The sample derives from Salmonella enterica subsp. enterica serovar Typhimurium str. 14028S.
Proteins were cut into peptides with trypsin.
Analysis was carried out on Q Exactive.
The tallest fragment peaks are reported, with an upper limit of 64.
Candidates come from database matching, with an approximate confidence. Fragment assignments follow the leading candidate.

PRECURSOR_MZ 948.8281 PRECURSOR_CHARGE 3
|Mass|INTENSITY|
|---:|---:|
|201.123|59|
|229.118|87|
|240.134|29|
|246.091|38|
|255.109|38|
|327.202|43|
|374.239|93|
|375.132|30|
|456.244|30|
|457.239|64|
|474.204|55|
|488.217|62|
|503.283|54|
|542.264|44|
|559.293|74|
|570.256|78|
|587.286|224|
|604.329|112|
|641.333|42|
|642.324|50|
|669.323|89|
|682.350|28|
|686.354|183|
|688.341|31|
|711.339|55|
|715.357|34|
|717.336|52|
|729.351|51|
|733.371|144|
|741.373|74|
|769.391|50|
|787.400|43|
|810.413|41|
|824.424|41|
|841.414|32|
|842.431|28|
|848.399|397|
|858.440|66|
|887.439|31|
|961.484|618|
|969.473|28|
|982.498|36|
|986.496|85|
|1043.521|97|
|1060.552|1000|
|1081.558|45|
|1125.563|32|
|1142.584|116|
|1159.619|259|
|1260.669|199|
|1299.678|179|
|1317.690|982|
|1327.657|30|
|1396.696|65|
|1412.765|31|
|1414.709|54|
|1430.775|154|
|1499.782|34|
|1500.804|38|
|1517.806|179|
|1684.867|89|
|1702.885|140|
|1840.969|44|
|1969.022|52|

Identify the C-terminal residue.
K, that is, lysine.

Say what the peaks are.
- 374.239: y4+
- 503.283: y5+ +E
- 604.329: y6+ +T
- 733.371: y7+ +E
- 848.399: y8+ +D
- 961.484: y9+ +I
- 1060.552: y10+ +V
- 1159.619: y11+ +V
- 1260.669: y12+ +T
- 1317.690: y13+ +G
- 1430.775: y14+ +I
- 1517.806: y15+ +S
- 1702.885: y17+ +GQ
- 229.118: b2+ +VE
- 474.204: b4+ +MN
- 587.286: b5+ +L
- 686.354: b6+ +V
- 787.400: b7+ +T
- 858.440: b8+ +A
- 986.496: b9+ +Q
- 1043.521: b10+ +G
- 1142.584: b11+ +V
- 1327.657: b13+ +GQ
- 1414.709: b14+ +S
- 715.357: y7-H2O+
- 1299.678: y13-H2O+
- 1412.765: y14-H2O+
- 1499.782: y15-H2O+
- 1684.867: y17-H2O+
- 1840.969: y19-H2O+
- 1969.022: y20-H2O+
- 570.256: b5-NH3+
- 669.323: b6-NH3+
- 769.391: b7-H2O+
- 841.414: b8-NH3+
- 969.473: b9-NH3+
- 1125.563: b11-NH3+
- 1396.696: b14-H2O+
- 201.123: a2+
- 559.293: a5+
- 246.091: int(MN)
- 327.202: int(NLV)
- 375.132: int(EMN)
- 488.217: int(EMNL)

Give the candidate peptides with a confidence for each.
1. VEMNLVTAQGVGQSIGTVVIDETEGGLK [0.99]

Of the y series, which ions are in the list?
y4, y5, y6, y7, y8, y9, y10, y11, y12, y13, y14, y15 and y17.